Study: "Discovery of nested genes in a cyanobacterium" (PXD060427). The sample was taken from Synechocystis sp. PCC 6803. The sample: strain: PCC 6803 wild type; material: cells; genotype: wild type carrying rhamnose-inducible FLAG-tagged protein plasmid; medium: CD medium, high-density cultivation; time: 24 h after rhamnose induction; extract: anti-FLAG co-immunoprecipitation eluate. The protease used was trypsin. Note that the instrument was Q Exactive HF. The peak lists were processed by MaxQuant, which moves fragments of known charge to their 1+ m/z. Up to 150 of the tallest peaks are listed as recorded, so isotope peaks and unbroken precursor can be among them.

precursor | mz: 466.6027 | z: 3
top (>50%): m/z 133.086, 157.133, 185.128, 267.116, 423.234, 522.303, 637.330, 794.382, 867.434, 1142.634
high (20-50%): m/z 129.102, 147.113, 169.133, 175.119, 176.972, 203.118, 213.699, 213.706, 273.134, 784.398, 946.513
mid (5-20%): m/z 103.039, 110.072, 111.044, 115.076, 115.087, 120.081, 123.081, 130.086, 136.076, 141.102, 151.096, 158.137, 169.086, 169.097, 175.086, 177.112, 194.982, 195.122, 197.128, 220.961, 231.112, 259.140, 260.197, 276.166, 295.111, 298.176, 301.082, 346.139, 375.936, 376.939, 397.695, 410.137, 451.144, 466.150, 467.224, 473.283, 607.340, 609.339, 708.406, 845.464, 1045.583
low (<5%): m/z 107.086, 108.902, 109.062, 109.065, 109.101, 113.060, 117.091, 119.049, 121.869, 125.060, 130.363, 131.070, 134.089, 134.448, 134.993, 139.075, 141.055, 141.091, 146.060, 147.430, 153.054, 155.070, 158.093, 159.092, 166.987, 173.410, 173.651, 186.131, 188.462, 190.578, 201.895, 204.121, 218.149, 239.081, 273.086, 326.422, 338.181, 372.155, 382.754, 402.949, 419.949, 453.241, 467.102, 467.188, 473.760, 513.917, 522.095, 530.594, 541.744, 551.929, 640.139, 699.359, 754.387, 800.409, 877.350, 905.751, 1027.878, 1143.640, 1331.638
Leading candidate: LAAPVTHVWYLK
Confidence: 0.99
PTMs: none
Calculated mass: 1396.7867 Da
Precursor mass error: -0.3 ppm
Matched intensity: 30%
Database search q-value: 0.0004
From protein: DNA-directed RNA polymerase subunit gamma (rpoC1, P74177)
Residues: 108-119
Organism: Synechocystis sp.
Ion assignments: 110.072 = Imm-H | 129.102 = y1-18 | 130.086 = y1-17 | 136.076 = Imm-Y | 147.113 = y1 | 157.133 = a2 | 158.137 = a2 iso1 | 159.092 = Imm-W | 185.128 = b2 | 186.131 = b2 iso1 | 260.197 = y2 | 298.176 = int PVT | 338.181 = int VTH | 423.234 = y6^2+ | 473.760 = y7^2+ | 607.340 = y10^2+ | 609.339 = y4 | 708.406 = y5 | 845.464 = y6 | 946.513 = y7 | 1045.583 = y8 | 1142.634 = y9 | 1143.640 = y9 iso1